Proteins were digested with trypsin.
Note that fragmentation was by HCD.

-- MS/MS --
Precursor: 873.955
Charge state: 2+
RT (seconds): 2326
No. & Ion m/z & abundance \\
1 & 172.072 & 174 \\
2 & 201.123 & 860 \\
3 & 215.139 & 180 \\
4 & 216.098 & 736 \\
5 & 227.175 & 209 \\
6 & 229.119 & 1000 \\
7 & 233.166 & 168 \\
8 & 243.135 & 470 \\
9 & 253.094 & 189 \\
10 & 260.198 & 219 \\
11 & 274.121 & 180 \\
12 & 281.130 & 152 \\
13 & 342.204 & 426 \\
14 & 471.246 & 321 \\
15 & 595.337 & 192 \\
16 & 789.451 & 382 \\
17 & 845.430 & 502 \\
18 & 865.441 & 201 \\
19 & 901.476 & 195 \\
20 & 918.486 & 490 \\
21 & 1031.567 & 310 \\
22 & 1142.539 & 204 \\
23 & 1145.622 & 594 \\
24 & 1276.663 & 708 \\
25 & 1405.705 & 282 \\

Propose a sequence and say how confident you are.
1. DLLEMNLENSTNILK | 99%

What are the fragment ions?
201.12 (a2), 215.14 (internal-LE-CO), 216.10 (internal-TN), 227.18 (internal-LL), 229.12 (b2), 243.14 (internal-LE), 260.20 (y2), 342.20 (b3), 471.25 (b4), 789.45 (y7), 865.44 (precursor-NH3^2+), 901.48 (y8-NH3), 918.49 (y8), 1031.57 (y9), 1145.62 (y10), 1276.66 (y11), 1405.71 (y12)

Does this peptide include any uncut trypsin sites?
Zero.

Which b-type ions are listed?
b2, b3 and b4.